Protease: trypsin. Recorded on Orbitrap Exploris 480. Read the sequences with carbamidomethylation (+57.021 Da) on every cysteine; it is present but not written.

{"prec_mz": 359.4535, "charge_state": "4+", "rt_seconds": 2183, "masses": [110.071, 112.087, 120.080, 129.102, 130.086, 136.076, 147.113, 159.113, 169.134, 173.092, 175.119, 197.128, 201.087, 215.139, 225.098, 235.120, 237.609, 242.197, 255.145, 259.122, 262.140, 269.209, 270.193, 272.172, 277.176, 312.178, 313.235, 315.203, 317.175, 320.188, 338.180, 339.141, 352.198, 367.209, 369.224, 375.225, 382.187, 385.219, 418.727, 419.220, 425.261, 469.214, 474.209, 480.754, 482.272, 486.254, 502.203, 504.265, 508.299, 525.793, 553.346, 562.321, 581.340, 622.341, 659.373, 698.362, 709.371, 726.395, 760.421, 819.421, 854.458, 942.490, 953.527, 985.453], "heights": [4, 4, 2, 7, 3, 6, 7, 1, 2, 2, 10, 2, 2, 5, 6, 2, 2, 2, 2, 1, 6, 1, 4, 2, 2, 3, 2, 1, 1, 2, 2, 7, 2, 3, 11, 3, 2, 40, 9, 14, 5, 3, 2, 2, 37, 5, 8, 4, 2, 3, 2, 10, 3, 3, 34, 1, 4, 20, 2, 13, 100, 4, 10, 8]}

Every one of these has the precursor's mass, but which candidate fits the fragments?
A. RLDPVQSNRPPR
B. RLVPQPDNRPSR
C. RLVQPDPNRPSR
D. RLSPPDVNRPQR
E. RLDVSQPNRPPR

Chosen: A (RLDPVQSNRPPR). The number of matched b and y ions is 12 for A, 2 for B, 3 for C, 3 for D and 7 for E.

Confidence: 99%
What each peak is:
* 854.458 = y7
* 385.219 = b3
* 482.272 = b4
* 726.395 = y6
* 419.220 = y7-NH3²⁺
* 369.224 = y3
* 953.527 = y8
* 175.119 = y1
* 418.727 = y7-H2O²⁺
* 112.087 = immonium R-NH3
* 709.371 = y6-NH3
* 270.193 = b2
* 367.209 = b3-H2O
* 622.341 = y5-NH3
* 525.793 = y9²⁺
* 581.340 = b5
* 272.172 = y2
* 553.346 = a5
* 197.128 = internal PV
* 255.145 = y2-NH3
* 320.188 = y5²⁺
* 508.299 = y4-NH3
* 169.134 = internal PV-CO
* 242.197 = a2
* 352.198 = y3-NH3